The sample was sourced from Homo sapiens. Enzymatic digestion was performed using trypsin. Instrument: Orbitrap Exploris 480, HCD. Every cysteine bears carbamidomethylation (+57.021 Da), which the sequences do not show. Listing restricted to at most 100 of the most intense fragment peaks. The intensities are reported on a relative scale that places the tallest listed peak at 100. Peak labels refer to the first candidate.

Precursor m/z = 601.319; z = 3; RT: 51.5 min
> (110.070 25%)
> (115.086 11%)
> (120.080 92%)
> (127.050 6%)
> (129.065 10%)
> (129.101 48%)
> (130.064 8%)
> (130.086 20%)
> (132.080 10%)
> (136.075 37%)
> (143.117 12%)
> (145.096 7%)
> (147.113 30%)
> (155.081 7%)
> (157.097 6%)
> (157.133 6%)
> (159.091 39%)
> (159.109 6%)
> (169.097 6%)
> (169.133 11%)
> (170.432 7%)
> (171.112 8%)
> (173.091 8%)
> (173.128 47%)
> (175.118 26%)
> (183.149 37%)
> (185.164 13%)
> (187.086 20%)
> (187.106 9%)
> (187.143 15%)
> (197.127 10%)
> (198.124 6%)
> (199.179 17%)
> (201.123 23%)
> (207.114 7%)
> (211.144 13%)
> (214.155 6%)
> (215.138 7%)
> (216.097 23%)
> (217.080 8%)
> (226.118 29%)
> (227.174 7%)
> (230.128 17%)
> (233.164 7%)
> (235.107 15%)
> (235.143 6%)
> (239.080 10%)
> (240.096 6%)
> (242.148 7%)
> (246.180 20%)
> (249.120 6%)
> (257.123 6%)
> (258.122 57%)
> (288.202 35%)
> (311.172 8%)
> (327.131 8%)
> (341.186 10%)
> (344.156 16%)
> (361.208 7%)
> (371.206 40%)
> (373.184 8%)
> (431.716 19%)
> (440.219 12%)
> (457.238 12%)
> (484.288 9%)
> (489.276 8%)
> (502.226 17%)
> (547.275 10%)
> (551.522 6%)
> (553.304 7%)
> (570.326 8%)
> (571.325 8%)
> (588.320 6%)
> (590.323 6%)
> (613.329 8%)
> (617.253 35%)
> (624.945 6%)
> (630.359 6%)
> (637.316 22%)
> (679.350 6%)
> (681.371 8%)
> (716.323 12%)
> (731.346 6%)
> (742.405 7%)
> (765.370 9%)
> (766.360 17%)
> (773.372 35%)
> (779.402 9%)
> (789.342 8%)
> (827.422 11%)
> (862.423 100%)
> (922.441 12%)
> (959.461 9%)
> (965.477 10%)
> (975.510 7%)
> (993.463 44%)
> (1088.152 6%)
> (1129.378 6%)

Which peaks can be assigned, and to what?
{"y1 +K": 147.113, "y2 +V": 246.180, "y3 +D": 361.208, "y5 +FE": 637.316, "y6 +Q": 765.370, "y7 +P": 862.423, "y7^2": 431.716, "y8 +I": 975.510, "b2 +AW": 258.122, "b3 +L": 371.206, "b4 +I": 484.288, "b5 +S": 571.325, "y1-H2O": 129.101, "y1-NH3": 130.086, "b5-H2O": 553.304, "b6-H2O": 681.371, "a2": 230.128, "internal SQQ": 344.156, "internal PQF": 373.184, "internal ISQQ": 457.238, "internal PQFE": 502.226, "internal PQFED": 617.253, "internal PQFEDV": 716.323, "imm. F": 120.080, "imm. W": 159.091}

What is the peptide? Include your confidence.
{"AWLISQQIPQFEDVK": "99%"}

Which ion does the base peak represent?
The peak at m/z 862.423 comes from y7, that is, the last 7 residues (PQFEDVK), charge 1+.

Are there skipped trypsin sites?
No, none.